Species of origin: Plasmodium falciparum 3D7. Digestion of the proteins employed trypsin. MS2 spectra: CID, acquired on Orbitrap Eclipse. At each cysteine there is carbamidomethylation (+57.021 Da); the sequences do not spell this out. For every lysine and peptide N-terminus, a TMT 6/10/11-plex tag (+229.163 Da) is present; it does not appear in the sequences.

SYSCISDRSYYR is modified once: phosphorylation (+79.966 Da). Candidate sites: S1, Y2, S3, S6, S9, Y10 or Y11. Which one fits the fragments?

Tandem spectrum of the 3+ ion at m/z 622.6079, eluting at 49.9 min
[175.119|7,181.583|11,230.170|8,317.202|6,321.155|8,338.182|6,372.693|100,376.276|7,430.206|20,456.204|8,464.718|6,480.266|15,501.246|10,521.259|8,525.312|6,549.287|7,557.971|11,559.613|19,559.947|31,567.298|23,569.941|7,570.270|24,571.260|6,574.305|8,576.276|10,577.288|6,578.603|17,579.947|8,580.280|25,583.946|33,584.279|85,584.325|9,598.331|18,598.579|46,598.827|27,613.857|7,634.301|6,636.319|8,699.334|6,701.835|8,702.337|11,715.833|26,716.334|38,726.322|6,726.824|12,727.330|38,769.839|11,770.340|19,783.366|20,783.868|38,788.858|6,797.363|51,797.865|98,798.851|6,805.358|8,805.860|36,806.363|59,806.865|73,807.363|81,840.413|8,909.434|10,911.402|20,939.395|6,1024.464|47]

b(3) at 567.298, b(4) at 727.330 and b(5) at 840.413 will fit S6 but will not fit S3. The ions y(5)++ at 372.693 and y(6)++ at 430.206 fit S6 and not S9. Looking at b(2) at 480.266, b(3) at 567.298 and b(4) at 727.330, the match is with S6, not with Y2. So it is S6: SYSCIS(+79.97)DRSYYR.

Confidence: high
Competing matches: SYSCISDRS(+79.97)YYR [very low]
Labelled peaks (first sequence): 175.119 is y(1) | 230.170 is whole tag | 317.202 is b(1) | 321.155 is y(2)-NH3 | 338.182 is y(2) | 372.693 is y(5)++ | 430.206 is y(6)++ | 464.718 is y(7)-H3PO4++ | 480.266 is b(2) | 501.246 is y(3) | 521.259 is y(8)-H3PO4++ | 549.287 is b(3)-H2O | 567.298 is b(3) | 570.270 is y(4)-H2O | 634.301 is b(9)-H3PO4++ | 699.334 is a(4) | 715.833 is b(10)-H3PO4++ | 716.334 is b(10)-H3PO4++ M+1 | 726.322 is y(11)-H3PO4++ | 727.330 is b(4) | 797.363 is b(11)-H3PO4++ | 840.413 is b(5) | 909.434 is b(6)-H3PO4 | 1024.464 is b(7)-H3PO4